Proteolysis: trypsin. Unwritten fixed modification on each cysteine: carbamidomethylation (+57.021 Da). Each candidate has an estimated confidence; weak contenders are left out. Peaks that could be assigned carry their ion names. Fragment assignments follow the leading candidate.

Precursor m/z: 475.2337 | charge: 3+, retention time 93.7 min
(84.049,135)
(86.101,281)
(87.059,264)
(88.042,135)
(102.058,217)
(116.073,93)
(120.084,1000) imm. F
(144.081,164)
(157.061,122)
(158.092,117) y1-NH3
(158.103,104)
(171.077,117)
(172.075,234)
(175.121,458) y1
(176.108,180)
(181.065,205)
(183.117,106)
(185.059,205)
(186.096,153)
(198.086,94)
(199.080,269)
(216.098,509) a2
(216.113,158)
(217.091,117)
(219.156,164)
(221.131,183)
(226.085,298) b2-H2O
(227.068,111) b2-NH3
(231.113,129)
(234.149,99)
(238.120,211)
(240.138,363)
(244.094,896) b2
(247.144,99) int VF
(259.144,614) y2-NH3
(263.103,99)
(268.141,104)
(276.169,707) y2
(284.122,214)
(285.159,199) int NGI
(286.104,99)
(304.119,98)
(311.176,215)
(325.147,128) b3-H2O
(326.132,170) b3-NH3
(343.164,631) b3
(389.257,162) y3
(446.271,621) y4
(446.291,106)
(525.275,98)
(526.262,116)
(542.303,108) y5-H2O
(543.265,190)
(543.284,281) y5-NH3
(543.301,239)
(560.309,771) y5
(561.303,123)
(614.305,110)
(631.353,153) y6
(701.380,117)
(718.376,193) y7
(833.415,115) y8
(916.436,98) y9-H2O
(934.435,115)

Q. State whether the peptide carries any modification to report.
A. Negative.

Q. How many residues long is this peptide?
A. It has 13 residues.

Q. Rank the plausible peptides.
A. NEVFTDSANGITR
Chance of being right: 0.99

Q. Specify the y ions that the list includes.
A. y1, y2, y3, y4, y5, y6, y7 and y8.

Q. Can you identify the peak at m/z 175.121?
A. At m/z 175.121: y1, corresponding to the last residue (R), charge 1+.